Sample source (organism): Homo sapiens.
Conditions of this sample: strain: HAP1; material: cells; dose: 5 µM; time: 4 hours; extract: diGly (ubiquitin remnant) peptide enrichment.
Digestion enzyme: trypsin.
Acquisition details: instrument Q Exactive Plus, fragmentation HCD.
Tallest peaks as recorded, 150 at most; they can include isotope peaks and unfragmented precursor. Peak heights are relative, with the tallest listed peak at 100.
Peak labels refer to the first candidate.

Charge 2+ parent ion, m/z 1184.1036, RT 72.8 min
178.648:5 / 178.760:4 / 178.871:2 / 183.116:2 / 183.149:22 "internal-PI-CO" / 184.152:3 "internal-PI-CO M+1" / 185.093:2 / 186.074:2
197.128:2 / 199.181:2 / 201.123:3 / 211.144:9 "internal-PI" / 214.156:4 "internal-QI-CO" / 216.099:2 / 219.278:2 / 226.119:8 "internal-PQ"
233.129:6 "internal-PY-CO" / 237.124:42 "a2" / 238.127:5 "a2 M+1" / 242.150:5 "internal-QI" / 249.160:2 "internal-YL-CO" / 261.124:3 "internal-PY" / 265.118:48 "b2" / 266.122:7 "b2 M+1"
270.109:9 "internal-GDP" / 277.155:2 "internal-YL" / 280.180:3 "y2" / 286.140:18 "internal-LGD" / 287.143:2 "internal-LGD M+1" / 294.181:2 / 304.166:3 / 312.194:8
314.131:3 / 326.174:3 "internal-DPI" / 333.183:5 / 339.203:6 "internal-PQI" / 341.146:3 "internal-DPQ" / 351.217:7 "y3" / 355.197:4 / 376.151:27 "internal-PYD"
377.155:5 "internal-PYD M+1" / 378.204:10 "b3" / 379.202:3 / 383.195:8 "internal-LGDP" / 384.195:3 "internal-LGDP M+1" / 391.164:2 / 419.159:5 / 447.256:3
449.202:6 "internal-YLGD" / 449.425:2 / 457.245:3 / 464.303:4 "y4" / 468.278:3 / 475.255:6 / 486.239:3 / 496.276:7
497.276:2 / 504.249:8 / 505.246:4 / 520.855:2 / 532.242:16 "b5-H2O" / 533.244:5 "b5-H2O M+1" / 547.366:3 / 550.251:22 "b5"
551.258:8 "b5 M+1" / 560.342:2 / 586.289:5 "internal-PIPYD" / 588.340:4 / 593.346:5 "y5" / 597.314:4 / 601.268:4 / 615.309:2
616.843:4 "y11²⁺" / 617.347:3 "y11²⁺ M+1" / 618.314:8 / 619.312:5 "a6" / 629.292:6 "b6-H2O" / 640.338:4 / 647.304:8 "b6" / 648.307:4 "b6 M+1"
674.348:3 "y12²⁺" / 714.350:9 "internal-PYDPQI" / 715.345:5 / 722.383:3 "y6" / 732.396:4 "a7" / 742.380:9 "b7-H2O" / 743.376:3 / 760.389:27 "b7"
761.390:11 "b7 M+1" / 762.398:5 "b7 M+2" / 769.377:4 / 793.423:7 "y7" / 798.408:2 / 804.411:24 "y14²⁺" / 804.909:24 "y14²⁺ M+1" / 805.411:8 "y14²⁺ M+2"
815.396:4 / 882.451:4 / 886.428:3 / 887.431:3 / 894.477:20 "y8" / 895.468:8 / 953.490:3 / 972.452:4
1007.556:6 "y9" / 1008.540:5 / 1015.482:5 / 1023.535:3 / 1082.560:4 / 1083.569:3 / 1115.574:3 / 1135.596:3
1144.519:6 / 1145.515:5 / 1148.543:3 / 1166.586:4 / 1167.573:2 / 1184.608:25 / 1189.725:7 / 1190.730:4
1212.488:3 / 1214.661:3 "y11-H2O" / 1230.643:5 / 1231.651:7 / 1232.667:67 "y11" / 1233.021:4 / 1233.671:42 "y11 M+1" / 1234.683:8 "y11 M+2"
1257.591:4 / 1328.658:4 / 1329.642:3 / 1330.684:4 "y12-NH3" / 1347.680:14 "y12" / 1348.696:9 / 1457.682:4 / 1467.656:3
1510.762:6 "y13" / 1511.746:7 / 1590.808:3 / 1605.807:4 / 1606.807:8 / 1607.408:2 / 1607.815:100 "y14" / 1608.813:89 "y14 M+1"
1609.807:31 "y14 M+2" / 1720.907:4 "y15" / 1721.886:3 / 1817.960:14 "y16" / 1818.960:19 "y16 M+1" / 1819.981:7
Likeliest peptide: TYLGDPIPYDPQITAEELAEK[Label:2H(4)] [99%]
Calculated monoisotopic mass: 2366.1831 Da
Precursor mass error: +4.0 ppm
Explained intensity: 73%
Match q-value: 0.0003
Species: Homo sapiens
Neutral mass: 2366.193 Da